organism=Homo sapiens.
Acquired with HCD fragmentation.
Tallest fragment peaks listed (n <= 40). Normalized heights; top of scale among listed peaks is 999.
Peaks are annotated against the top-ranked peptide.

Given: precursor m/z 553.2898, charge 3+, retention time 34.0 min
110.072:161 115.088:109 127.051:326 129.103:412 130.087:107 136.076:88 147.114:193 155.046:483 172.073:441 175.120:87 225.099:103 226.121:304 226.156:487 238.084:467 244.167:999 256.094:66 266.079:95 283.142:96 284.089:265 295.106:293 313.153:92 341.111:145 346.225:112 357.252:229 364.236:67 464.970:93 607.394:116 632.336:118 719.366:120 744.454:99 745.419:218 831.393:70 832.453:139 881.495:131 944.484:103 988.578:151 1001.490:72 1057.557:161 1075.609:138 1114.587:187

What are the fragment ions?
147.114 = y1 +K, 244.167 = y2 +P, 357.252 = y3 +L, 607.394 = y5 +HI, 744.454 = y6 +H, 988.578 = y8 +PF, 1075.609 = y9 +S, 172.073 = b2 +GN, 129.103 = y1-H2O, 130.087 = y1-NH3, 226.156 = y2-H2O, 155.046 = b2-NH3, 284.089 = b3-NH3, 341.111 = b4-NH3, 226.121 = int. PQ, 283.142 = int. GPQ, 313.153 = int. PQS, 364.236 = int. HIL, 632.336 = int. PFHHI, 745.419 = int. PFHHIL, 110.072 = Imm-H

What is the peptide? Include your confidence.
GNEGPQSPFHHILPK, near certain

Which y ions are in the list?
y1, y2, y3, y5, y6, y8 and y9.